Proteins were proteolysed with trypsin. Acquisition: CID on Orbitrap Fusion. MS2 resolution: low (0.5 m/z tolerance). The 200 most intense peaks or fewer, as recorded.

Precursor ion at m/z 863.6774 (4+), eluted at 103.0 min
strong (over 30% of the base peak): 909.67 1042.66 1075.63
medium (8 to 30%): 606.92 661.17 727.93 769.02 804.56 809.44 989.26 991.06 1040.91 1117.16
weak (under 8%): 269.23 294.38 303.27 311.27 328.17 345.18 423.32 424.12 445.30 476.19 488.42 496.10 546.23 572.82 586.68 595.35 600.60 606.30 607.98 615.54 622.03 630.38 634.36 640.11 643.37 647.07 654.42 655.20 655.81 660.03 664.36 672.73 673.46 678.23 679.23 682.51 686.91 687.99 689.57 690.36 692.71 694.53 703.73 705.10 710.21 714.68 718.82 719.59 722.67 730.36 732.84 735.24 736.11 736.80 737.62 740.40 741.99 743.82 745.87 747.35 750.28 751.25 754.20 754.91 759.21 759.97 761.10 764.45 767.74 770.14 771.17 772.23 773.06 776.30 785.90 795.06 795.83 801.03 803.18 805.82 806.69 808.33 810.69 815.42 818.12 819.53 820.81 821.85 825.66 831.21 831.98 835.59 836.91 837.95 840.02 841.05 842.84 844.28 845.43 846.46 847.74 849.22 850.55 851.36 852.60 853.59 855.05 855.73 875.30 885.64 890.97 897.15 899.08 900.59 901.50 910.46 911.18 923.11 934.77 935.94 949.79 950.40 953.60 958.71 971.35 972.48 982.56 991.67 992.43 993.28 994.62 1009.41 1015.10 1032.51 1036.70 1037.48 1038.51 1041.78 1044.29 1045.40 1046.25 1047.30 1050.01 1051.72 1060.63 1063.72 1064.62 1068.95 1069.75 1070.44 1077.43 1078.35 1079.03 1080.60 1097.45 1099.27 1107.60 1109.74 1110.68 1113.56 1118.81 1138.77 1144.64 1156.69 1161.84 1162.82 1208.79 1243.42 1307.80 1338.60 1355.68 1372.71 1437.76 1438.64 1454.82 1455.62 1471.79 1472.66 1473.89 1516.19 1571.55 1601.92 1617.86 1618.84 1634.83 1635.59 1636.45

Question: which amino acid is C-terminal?
R, arginine.

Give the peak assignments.
972.48 y8, 740.40 y13++, 804.56 y15++ +AG, 909.67 y17++ +PI, 606.92 y17+++, 991.06 y18++ +Y, 661.17 y18+++, 1040.91 y19++ +V, 934.77 y25+++, 989.26 y26+++ +Y, 1042.66 y27+++ +C[Carbamidomethyl], 1075.63 y28+++ +V, 328.17 b3 +NNV, 630.38 b10++, 686.91 b11++ +I, 1634.83 b13 +VY, 818.12 b13++, 958.71 b16++ +PIA, 900.59 y17-H2O++, 311.27 b3-NH3, 769.02 y14++ or y21-H2O+++

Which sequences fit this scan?
NNVC[Carbamidomethyl]YLNDHEIVYPIAGTAVVHNVVNNEQR
Certainty: 0.99

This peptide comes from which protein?
77 kDa echinoderm microtubule-associated protein (PAPYR_3191, A0ABQ8UN01), residues 87 to 116.

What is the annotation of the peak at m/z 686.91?
Peak m/z 686.91 -> b11++: the first 11 residues (NNVCYLNDHEI), charge 2+.

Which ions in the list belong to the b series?
b3, b10, b11, b13 and b16.

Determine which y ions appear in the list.
y8, y13, y15, y17, y18, y19, y25, y26, y27 and y28.